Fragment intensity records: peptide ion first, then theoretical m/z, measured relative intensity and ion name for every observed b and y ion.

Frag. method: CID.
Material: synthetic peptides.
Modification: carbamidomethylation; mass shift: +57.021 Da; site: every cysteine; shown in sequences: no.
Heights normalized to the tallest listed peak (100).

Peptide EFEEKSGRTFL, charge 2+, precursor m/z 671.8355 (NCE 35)
277.118 1 b2
279.170 1 y2
404.737 2 y7 2+
406.161 2 b3
469.259 3 y8 2+
482.230 1 b8 2+
532.754 1 b9 2+
533.780 5 y9 2+
535.203 2 b4
593.341 9 y5
606.288 9 b10 2+
607.314 13 y10 2+
663.298 100 b5
680.373 20 y6
750.330 1 b6
808.468 9 y7
937.510 7 y8
963.453 1 b8
1066.553 3 y9

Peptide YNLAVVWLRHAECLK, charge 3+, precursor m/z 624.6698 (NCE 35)
278.114 23 b2
391.198 8 b3
420.228 1 y3
457.237 3 y7 2+
462.235 3 b4
513.779 2 y8 2+
549.270 1 y4
558.322 2 b9 2+
561.303 2 b5
606.819 9 y9 2+
656.353 22 y10 2+
705.887 33 y11 2+
741.406 83 y12 2+
757.366 3 y6
797.948 100 y13 2+
846.451 1 b7
854.969 21 y14 2+
863.448 2 b14 2+

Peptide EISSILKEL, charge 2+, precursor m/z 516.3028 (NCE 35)
243.134 40 b2
261.145 16 y2
330.166 4 b3
351.723 3 y6 2+
386.234 4 b7 2+
389.239 79 y3
395.239 13 y7 2+
417.198 2 b4
450.755 14 b8 2+
451.781 4 y8 2+
502.324 100 y4
530.282 8 b5
615.408 20 y5
643.366 12 b6
702.440 12 y6
771.461 14 b7
789.472 56 y7
900.504 27 b8
902.556 1 y8

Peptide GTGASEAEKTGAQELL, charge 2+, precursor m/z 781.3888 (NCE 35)
245.186 2 y2
287.135 2 b4
374.229 4 y3
466.720 4 b10 2+
502.287 4 y4
503.210 5 b6
573.324 4 y5
574.247 5 b7
594.778 3 b13 2+
594.809 2 y11 2+
630.346 5 y6
638.325 3 y12 2+
659.299 50 b14 2+
673.844 4 y13 2+
702.354 28 y14 2+
703.289 16 b8
715.842 100 b15 2+
731.393 13 y7
752.878 18 y15 2+
831.384 18 b9
859.488 22 y8
932.432 15 b10
988.531 14 y9
989.453 12 b11
1059.568 16 y10
1060.491 23 b12
1188.611 23 y11
1275.643 6 y12
1317.592 7 b14